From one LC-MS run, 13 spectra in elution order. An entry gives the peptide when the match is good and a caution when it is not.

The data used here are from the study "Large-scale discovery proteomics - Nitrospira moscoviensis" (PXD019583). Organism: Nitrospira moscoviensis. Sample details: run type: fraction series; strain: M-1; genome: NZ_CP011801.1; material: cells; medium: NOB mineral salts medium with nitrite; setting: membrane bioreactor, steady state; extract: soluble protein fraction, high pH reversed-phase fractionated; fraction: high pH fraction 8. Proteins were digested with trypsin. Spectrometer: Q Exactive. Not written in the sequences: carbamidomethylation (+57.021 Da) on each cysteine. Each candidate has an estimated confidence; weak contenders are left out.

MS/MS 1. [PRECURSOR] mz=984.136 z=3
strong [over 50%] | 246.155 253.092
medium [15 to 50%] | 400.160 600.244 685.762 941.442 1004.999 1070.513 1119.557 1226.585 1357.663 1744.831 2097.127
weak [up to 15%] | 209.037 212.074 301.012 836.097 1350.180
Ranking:
* DHFEAILDHKKEEMGVTHETQLDAR picked at isotope +1 (confidence 0.90)
Calculated monoisotopic mass: 2948.4087 Da; From protein: Pyruvate, phosphate dikinase (ppdK, A0A0K2GF53); Order taken from the database: D1-H2, E4-A5, I6-D8, H9-E13, M14-V16, T17-D23, A24-R25
Fragment assignments: 253.092 (b2); 246.155 (y2); 600.244 (b5); 1004.999 (y17^2); 1357.663 (y12); 941.442 (b8); 1070.513 (y9); 400.160 (b3)

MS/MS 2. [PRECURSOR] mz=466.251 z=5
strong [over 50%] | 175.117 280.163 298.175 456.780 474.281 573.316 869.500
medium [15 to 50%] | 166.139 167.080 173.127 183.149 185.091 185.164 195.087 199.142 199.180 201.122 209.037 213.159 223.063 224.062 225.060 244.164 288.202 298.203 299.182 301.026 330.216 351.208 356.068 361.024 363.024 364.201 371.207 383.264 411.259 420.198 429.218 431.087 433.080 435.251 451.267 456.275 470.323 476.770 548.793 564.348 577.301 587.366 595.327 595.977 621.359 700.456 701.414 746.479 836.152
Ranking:
* LPSLMPGAGHLVHM(ox)PAHIYIR picked at isotope +1 (confidence 0.85)
Calculated monoisotopic mass: 2325.2238 Da; From protein: Uncharacterized protein (NITMOv2_4828, A0A0K2GJT0); Order taken from the database: L1-S3, M5-V12, H13-M14, P15-A16
Fragment assignments: 298.175 (b3); 869.500 (y7); 280.163 (b3-H2O); 175.117 (y1); 288.202 (y2); 564.348 (y4); 701.414 (y5); 451.267 (y3); 411.259 (b4); 429.218 (int(PSLM)); 383.264 (a4); 435.251 (y7^2); 577.301 (y9^2); 351.208 (y5^2); 183.149 (a2); 420.198 (int(PGAGH))

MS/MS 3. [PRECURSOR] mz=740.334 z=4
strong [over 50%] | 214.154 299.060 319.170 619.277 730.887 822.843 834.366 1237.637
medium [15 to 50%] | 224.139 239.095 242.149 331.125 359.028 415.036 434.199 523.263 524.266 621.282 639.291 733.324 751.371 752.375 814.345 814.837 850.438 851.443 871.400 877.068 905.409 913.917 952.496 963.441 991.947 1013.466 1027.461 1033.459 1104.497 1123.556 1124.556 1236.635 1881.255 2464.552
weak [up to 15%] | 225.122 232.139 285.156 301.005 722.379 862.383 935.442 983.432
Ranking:
* NSEGDLAQHSPVGSLGGPIAGAATNGQDGSR and a calcium ion in place of two protons (+37.947 Da), position not fixed by the fragments (confidence 0.40)
Fragment assignments: 822.843 (b17^2); 319.170 (y3); 619.277 (y6); 834.366 (y8); 733.324 (y7); 242.149 (int(IAG)); 991.947 (b21^2); 905.409 (y9); 1033.459 (y11); 434.199 (y4); 963.441 (b20^2); 1104.497 (y12); 814.345 (b17-NH3^2); 1027.461 (b22^2); 331.125 (b3); 983.432 (b21-NH3^2); 862.383 (b18-H2O^2)

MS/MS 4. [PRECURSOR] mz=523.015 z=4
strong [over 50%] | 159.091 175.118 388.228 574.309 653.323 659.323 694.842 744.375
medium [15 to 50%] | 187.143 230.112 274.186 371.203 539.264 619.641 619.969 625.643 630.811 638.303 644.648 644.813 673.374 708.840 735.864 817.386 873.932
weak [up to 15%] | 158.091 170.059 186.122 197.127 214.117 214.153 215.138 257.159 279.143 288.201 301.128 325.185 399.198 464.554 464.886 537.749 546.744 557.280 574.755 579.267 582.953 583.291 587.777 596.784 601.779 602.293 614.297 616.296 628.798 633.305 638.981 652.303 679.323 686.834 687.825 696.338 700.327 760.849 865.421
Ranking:
* ITQLIEQVNPGGQVWNVR with a calcium ion in place of two protons (+37.947 Da) (unlocalised) (confidence 0.90)
Fragment assignments: 574.309 (y4); 388.228 (y3); 159.091 (immonium W); 175.118 (y1); 187.143 (a2); 673.374 (y5); 873.932 (y15^2); 274.186 (y2); 230.112 (int(TQ)); 371.203 (y3-NH3); 817.386 (y14^2); 279.143 (y4-NH3^2); 215.138 (b2); 760.849 (y13^2); 197.127 (b2-H2O); 158.091 (y1-NH3); 186.122 (int(VN-CO)); 865.421 (y15-NH3^2); 325.185 (b3-H2O); 257.159 (y2-NH3); 301.128 (int(WN)); 557.280 (y4-NH3); 214.117 (int(VN))

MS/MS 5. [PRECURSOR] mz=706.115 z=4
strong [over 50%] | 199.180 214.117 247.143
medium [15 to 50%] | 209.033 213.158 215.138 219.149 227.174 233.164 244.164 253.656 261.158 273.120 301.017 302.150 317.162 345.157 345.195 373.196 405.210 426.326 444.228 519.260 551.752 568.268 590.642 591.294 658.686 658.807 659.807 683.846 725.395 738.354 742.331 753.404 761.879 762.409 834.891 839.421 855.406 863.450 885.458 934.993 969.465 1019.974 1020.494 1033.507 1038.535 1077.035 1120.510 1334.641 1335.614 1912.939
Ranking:
* AAAMVLIITGNVGKFGTGQHTW(ox)AGNYK (confidence 0.25)
* AAAMVLIITGNVGKFGTGQH(ox)TWAGNYK (confidence 0.10)
Localization is not certain.
Fragment assignments under the best match: 214.117 (b3); 969.465 (y18^2); 1120.510 (y9); 345.157 (b4); 855.406 (y7); 1335.614 (y12); 1019.974 (y19^2); 551.752 (y9-H2O^2); 317.162 (a4); 444.228 (b5); 302.150 (int(AMV)); 273.120 (int(TGN))

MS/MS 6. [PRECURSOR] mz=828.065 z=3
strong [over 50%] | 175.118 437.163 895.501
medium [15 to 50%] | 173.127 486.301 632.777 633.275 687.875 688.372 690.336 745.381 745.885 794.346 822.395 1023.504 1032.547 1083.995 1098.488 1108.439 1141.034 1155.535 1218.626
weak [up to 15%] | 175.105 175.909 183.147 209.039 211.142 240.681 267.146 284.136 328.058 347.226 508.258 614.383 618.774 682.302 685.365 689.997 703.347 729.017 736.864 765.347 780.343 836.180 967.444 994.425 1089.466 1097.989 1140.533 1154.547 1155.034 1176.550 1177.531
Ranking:
* IGEDGLWAEDRWHPLYYAIR plus a sodium ion in place of a proton (+21.982 Da), site not determined (confidence 0.40)
Fragment assignments: 175.118 (y1); 895.501 (y7); 437.163 (b4); 688.372 (y10^2 13C); 687.875 (y10^2); 822.395 (precursor-NH3^3); 745.885 (y11^2 13C); 1023.504 (y16^2); 745.381 (y11^2); 1218.626 (y9); 1098.488 (b18^2 13C); 1032.547 (y8); 1108.439 (b10); 633.275 (b11^2 13C); 632.777 (b11^2); 794.346 (b13^2); 685.365 (y5); 1097.989 (b18^2); 1176.550 (y19-NH3^2); 1154.547 (b19^2); 1089.466 (b18-NH3^2); 736.864 (y11-NH3^2); 183.147 (int(PL-CO)); 211.142 (int(PL)); 508.258 (y8-NH3^2)

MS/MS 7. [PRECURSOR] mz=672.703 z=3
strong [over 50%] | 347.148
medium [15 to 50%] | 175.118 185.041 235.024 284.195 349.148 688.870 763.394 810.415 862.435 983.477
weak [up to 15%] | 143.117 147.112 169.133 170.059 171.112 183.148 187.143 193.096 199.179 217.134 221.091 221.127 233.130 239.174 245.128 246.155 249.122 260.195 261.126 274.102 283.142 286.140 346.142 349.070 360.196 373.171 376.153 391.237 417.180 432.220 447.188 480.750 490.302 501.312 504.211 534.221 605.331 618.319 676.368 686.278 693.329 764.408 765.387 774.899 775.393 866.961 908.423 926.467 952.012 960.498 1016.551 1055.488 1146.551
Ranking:
* IGLIAGN(deam)GRFPIIFADNAR (confidence 0.98)
Calculated monoisotopic mass: 2015.0952 Da; From protein: UDP-2,3-diacylglucosamine pyrophosphatase (NITMOv2_3535, A0A0K2GH48); Order taken from the database: G6-N7, G8-F10, P11-I13, F14-D16
Fragment assignments: 688.870 (y12^2); 810.415 (y15^2); 284.195 (b3); 175.118 (y1); 360.196 (y3); 171.112 (b2); 246.155 (y2); 866.961 (y16^2); 693.329 (y6); 143.117 (a2); 774.899 (y14^2); 952.012 (y18^2); 1016.551 (y9)

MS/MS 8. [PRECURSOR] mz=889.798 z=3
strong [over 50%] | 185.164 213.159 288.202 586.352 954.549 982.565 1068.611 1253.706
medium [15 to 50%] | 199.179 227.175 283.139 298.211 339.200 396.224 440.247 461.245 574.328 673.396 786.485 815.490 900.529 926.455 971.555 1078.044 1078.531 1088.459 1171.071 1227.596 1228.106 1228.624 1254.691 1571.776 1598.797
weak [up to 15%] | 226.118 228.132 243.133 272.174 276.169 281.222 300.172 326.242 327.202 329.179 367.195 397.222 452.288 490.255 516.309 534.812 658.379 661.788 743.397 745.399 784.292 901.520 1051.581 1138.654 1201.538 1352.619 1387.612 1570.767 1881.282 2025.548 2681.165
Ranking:
* VLIWFRPPECN(deam)GQPANLVLGQTR picked at isotope +1 (confidence 0.85)
Calculated monoisotopic mass: 2665.3799 Da; Order taken from the database: V1-L2, F5-R6, P7-E9, C10-N11, G12-Q13, G20-Q21, T22-R23
Fragment assignments: 213.159 (b2); 185.164 (a2); 1068.611 (y10); 1253.706 (y12); 954.549 (y9-NH3); 1171.071 (y20^2); 574.328 (y5); 673.396 (y6); 900.529 (y8); 815.490 (b6); 461.245 (y4); 283.139 (int(GQP)); 1078.044 (y19^2); 926.455 (y17^2); 227.175 (int(LI)); 199.179 (int(LI-CO)); 786.485 (y7); 1598.797 (b13); 396.224 (int(PANL)); 971.555 (y9); 326.242 (b3); 490.255 (int(WFR)); 534.812 (y10^2); 228.132 (int(NL)); 1138.654 (b9); 327.202 (int(NLV)); 272.174 (int(IW-CO)); 226.118 (int(QP)); 276.169 (y2); 1051.581 (y10-NH3); 300.172 (int(IW))

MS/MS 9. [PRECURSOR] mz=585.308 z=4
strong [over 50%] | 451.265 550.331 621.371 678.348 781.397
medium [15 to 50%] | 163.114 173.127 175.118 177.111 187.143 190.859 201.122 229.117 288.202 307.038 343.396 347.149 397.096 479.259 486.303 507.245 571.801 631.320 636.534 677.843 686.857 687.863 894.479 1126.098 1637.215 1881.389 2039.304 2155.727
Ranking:
* VEILHLHDWQTALCAVYLR picked at isotope +1 (confidence 0.99)
Calculated monoisotopic mass: 2336.2100 Da; From protein: Glycogen synthase (glgA, A0A0K2GFS6); Order taken from the database: V1-E2, I3-D8, W9-T11
Fragment assignments: 621.371 (y5); 451.265 (y3); 550.331 (y4); 678.348 (b11-H2O^2 13C); 781.397 (y6); 677.843 (b11-H2O^2); 175.118 (y1); 288.202 (y2); 229.117 (b2); 201.122 (a2); 686.857 (b11^2); 479.259 (b8^2); 894.479 (y7)

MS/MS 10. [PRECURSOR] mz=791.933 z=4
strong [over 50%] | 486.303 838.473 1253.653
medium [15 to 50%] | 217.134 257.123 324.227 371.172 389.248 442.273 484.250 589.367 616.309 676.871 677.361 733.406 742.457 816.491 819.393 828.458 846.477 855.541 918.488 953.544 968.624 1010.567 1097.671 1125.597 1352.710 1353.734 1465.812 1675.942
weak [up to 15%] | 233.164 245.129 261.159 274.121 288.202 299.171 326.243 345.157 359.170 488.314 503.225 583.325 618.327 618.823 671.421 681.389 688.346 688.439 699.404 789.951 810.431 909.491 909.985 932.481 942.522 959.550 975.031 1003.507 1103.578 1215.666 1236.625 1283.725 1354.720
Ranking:
* IVLTGGTGFIGQALCPLLVQDGHQVTVLTR picked at isotope +1 (confidence 0.95)
Calculated monoisotopic mass: 3162.7223 Da; From protein: Epimerase family protein YfcH (NITMOv2_0139, A0A0K2G6U5); Order taken from the database: I1-L3, T4-G8, G11-A13, L28-R30
Fragment assignments: 838.473 (y15^2); 1253.653 (y11); 1010.567 (y9); 371.172 (int(LCP)); 324.227 (int(PLL)); 1352.710 (y12); 1125.597 (y10); 918.488 (y16^2); 816.491 (y7); 733.406 (y13^2); 828.458 (b9-H2O); 676.871 (y12^2); 1675.942 (y15); 257.123 (int(GQA)); 589.367 (y5); 1465.812 (y13); 389.248 (y3); 846.477 (b9); 953.544 (y8); 618.823 (y11-NH3^2); 699.404 (b8); 233.164 (int(FI-CO)); 975.031 (y17^2); 688.439 (y6); 1236.625 (y11-NH3); 274.121 (int(LC)); 909.985 (y16-NH3^2); 789.951 (y14^2); 299.171 (int(IGQ)); 959.550 (b10); 618.327 (y11-H2O^2); 681.389 (b8-H2O); 488.314 (y4); 326.243 (b3); 1215.666 (b13); 261.159 (int(FI)); 909.491 (y16-H2O^2); 345.157 (int(ALC))

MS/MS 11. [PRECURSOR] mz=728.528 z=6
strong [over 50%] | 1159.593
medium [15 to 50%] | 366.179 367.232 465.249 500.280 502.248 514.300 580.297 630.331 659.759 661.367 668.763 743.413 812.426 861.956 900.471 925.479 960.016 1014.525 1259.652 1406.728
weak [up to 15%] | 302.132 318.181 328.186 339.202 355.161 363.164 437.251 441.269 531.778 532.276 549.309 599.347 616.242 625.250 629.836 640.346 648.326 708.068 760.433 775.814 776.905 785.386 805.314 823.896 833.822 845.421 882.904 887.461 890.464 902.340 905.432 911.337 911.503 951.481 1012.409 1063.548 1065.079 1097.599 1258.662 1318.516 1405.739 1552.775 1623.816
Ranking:
* YAQTGAHCSGSESVDDSSLAVLPIPVVAFFVPHWNLHDIK picked at isotope +2 (confidence 0.90)
Calculated monoisotopic mass: 4363.1372 Da; From protein: Lipoprotein (NITMOv2_0920, A0A0K2G908); Order taken from the database: Y1-Q3, T4-E12, V14-D15, D16-A20, V21-L22, P23-I24, W34-K40
Fragment assignments: 1159.593 (y9); 960.016 (y16^2); 366.179 (int(AFF)); 580.297 (y9^2); 367.232 (int(PVVA)); 659.759 (b13-H2O^2); 668.763 (b13^2); 661.367 (int(PVVAFF)); 925.479 (y7); 465.249 (int(VAFF)); 861.956 (y14^2); 812.426 (y13^2); 514.300 (int(PVVAF)); 640.346 (y16^3); 532.276 (y8^2 13C); 318.181 (int(VAF)); 1405.739 (y11); 776.905 (y12^2); 625.250 (b12^2); 775.814 (b15^2); 1258.662 (y10); 1065.079 (y18^2); 911.337 (b18-H2O^2); 1012.409 (b20^2); 531.778 (y8^2); 648.326 (int(PHWNL)); 302.132 (int(SVD)); 363.164 (b3); 1623.816 (y13); 616.242 (b12-H2O^2); 629.836 (y10^2); 1318.516 (b13-H2O); 785.386 (int(PHWNLH)); 911.503 (y15^2)

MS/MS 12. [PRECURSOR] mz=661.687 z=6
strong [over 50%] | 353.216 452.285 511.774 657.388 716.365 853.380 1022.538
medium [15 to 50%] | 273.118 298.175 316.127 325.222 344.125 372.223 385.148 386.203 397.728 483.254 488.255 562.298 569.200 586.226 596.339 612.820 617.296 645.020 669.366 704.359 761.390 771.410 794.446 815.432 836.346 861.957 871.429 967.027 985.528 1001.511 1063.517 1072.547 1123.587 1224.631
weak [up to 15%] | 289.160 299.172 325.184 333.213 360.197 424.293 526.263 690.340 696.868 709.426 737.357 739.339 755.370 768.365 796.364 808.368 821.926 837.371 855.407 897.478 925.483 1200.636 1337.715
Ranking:
* GPIPMDGANPIW(ox)ESVPGVVVPLSGQLITTPMHPNISVK picked at isotope +1 (confidence 0.50)
* GPIPMDGANPIWESVP(ox)GVVVPLSGQLITTPMHPNISVK picked at isotope +1 (confidence 0.40)
Localization is not certain.
From protein: Putative Nitrite oxidoreductase, membrane subunit (NITMOv2_3624, A0A0K2GGE5)
Fragment assignments under the best match: 657.388 (y6); 1022.538 (y9); 511.774 (y9^2); 353.216 (int(VPGV)); 853.380 (b9); 452.285 (int(PGVVV)); 586.226 (int(PMDGAN)); 1063.517 (b11); 1224.631 (y11); 483.254 (int(PLSGQ)); 596.339 (int(PLSGQL)); 794.446 (y7); 669.366 (y12^2); 612.820 (y11^2); 298.175 (int(PLS)); 273.118 (int(SGQ)); 386.203 (int(LSGQ)); 562.298 (y10^2); 397.728 (y7^2); 645.020 (y18^3); 1123.587 (y10); 861.957 (y16^2); 967.027 (y18^2); 344.125 (int(PMD)); 739.339 (b8); 333.213 (y3); 925.483 (y8); 1337.715 (y12); 299.172 (int(GQL)); 325.184 (int(NPI))

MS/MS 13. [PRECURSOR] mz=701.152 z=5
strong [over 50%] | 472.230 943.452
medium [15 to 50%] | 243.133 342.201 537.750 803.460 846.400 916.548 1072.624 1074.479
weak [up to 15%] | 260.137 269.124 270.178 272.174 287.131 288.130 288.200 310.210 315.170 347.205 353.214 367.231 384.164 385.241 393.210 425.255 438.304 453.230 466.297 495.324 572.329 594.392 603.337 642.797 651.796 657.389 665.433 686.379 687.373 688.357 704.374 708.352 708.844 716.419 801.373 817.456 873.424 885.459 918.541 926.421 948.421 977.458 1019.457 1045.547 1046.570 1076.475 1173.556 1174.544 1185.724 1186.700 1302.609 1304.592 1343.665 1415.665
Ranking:
* AVGFTDEDLAKPIVGVANTWIEVMPCNFHLR picked at isotope +2 (confidence 0.75)
* AVGFTDEDLAKPIVGVAN(deam)TWIEVMPCNFHLR picked at isotope +1 (confidence 0.15)
The 1 Da shift has two readings: isotope or deamidation.
From protein: Dihydroxy-acid dehydratase (ilvD, A0A0K2GGT9)
Fragment assignments under the best match: 943.452 (y7); 472.230 (y7^2); 243.133 (int(IE)); 1074.479 (y8); 342.201 (int(IEV)); 537.750 (y8^2); 846.400 (y6); 1302.609 (y10); 1173.556 (y9); 686.379 (y5); 288.200 (y2); 466.297 (int(PIVGV)); 1415.665 (y11); 425.255 (y3); 438.304 (int(KPIV)); 288.130 (int(TW)); 287.131 (int(ANT)); 310.210 (int(PIV)); 260.137 (int(TW-CO)); 926.421 (y7-NH3); 270.178 (int(IVG)); 651.796 (y10^2); 367.231 (int(PIVG)); 572.329 (y4); 708.352 (y11^2); 642.797 (y10-H2O^2); 1019.457 (b10); 269.124 (int(ANT-H2O)); 948.421 (b9); 801.373 (y12^2)